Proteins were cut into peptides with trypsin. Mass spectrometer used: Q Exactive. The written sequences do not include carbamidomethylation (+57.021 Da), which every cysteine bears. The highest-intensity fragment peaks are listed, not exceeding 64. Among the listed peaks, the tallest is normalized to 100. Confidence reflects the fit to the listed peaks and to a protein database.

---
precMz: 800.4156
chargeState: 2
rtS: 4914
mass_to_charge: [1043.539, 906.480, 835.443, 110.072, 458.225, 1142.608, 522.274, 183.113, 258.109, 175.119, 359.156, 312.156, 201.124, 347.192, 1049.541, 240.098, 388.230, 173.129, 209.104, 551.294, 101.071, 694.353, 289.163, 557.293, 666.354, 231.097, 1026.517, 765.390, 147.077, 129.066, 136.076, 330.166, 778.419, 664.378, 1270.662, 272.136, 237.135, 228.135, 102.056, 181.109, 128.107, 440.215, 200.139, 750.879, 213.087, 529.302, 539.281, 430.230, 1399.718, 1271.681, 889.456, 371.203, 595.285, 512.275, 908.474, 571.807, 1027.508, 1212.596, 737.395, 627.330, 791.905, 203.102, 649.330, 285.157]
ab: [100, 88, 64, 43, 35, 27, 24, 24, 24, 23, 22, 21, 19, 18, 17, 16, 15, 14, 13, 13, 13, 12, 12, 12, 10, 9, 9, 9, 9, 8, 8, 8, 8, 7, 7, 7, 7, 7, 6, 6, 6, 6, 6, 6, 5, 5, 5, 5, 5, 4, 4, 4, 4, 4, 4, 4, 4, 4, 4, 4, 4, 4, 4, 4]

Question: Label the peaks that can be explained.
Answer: y(1) 175.119 | y(2) 289.163 | y(3) 388.230 | y(4) 551.294 | y(5) 664.378 | y(6) 778.419 | y(7) 835.443 | y(8) 906.480 | y(9) 1043.539 | y(9)++ 522.274 | y(10) 1142.608 | y(10)++ 571.807 | y(11) 1270.662 | y(12) 1399.718 | y(13)++ 750.879 | b(2) 201.124 | b(3) 330.166 | b(4) 458.225 | b(5) 557.293 | b(6) 694.353 | b(7) 765.390 | b(10) 1049.541 | b(11) 1212.596 | y(2)-NH3 272.136 | y(3)-NH3 371.203 | y(8)-NH3 889.456 | y(9)-NH3 1026.517 | y(11)-NH3++ 627.330 | b(2)-H2O 183.113 | b(3)-H2O 312.156 | b(4)-H2O 440.215 | b(5)-H2O 539.281 | a(2) 173.129 | a(4) 430.230 | a(5) 529.302 | a(6) 666.354 | a(7) 737.395 | parent-NH3++ 791.905 | internal AG 129.066 | internal HA-CO 181.109 | internal QV-CO 200.139 | internal TE-CO 203.102 | internal HA 209.104 | internal TE-H2O 213.087 | internal QV 228.135 | internal TE 231.097 | internal VH 237.135 | internal EQ-H2O 240.098 | internal EQ 258.109 | internal GNL 285.157 | internal TEQ 359.156 | imm Q 101.071 | imm E 102.056 | imm H 110.072 | imm Y 136.076

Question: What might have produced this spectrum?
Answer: VTEQVHAGNLYVNR (confidence 0.99)